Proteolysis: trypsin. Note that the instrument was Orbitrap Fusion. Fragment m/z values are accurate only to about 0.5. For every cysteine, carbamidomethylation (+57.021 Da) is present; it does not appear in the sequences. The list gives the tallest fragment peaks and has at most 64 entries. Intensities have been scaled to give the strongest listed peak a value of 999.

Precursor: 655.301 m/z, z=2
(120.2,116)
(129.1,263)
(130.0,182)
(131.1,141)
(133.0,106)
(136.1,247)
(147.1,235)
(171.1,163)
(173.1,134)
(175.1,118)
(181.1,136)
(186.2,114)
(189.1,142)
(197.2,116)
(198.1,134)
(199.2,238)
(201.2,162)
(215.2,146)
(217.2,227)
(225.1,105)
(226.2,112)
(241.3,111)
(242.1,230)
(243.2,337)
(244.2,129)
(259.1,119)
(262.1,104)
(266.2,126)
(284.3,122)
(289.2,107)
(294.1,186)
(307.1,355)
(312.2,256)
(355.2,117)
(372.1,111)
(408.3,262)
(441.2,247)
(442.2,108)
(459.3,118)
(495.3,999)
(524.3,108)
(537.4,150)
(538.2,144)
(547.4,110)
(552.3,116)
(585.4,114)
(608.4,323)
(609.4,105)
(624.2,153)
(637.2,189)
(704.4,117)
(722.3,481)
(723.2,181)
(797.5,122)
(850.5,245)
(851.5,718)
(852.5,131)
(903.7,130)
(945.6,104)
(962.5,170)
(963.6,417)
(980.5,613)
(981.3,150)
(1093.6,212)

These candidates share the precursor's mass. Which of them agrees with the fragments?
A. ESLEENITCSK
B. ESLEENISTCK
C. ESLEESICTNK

B: ESLEENISTCK. Matched ions (b and y): 10 for A, 12 for B and 8 for C.

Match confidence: confident, 99%
Fragment ions:
495.3  y4
851.5  y7
980.5  y8
722.3  y6
307.1  y2
608.4  y5
129.1  y1-H2O
408.3  y3
312.2  b3-H2O
441.2  b4-H2O
199.2  b2-H2O
147.1  y1
217.2  b2
1093.6  y9
723.2  y6 iso1
962.5  y8-H2O
981.3  y8 iso1
189.1  a2
852.5  y7 iso1
797.5  b7-H2O
459.3  b4
704.4  y6-H2O
547.4  y9++
289.2  y2-H2O
609.4  y5 iso1